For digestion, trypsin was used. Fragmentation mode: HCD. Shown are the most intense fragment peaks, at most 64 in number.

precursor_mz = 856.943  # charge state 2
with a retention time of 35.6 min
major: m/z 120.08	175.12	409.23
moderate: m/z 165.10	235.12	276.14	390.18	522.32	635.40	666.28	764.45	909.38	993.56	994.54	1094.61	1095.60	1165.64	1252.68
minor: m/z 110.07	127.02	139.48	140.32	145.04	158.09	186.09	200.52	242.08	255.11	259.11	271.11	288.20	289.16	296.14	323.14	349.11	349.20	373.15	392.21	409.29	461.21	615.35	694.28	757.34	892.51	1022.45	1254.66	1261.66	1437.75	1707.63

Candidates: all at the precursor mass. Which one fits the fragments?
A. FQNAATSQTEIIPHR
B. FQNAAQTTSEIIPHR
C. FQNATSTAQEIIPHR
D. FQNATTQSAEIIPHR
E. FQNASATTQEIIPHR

Candidate E, FQNASATTQEIIPHR. Looking at matched b and y ions, we get 11 for A, 10 for B, 11 for C, 10 for D and 14 for E.

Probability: 99%
Peak labels: 175.12 y(1), 409.23 y(3), 522.32 y(4), 635.40 y(5), 764.45 y(6), 892.51 y(7), 993.56 y(8), 1094.61 y(9), 1165.64 y(10), 1252.68 y(11), 1437.75 y(13), 276.14 b(2), 390.18 b(3), 461.21 b(4), 158.09 y(1)-NH3, 392.21 y(3)-NH3, 259.11 b(2)-NH3, 373.15 b(3)-NH3, 186.09 int. NA, 235.12 int. PH, 110.07 H immonium, 120.08 F immonium